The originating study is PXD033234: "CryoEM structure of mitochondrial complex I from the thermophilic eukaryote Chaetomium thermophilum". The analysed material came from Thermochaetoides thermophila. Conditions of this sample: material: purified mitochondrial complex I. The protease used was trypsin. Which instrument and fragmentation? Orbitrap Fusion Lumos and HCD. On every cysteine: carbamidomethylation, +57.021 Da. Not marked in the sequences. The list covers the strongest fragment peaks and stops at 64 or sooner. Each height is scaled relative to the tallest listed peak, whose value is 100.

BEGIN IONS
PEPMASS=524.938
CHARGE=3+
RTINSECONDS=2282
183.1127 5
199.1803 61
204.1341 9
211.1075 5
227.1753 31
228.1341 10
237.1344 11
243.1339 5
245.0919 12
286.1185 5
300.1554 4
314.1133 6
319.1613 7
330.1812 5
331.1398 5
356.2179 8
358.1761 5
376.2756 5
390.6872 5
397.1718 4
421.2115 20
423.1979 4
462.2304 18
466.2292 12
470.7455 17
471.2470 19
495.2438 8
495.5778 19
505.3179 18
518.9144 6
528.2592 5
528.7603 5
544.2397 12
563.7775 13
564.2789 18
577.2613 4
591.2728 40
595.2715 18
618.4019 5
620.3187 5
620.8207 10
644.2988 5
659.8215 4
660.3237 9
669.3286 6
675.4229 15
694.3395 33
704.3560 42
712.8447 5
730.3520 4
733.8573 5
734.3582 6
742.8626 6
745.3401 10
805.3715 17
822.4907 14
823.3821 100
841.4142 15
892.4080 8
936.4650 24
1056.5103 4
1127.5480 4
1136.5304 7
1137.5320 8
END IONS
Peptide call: LAS[Dehydrated]VTNLFTSNHMR
Posterior probability: 25%
Other possibilities: LASVT[Dehydrated]NLFTSNHMR, 10%; none of these, 65%
Precursor neutral mass: 1571.792 Da
Explained peaks for the first candidate:
| m/z | ion |
|---|---|
| 644.30 | y(5) |
| 660.32 | y(11)^2 |
| 730.35 | y(13)^2 |
| 745.34 | y(6) |
| 892.41 | y(7) |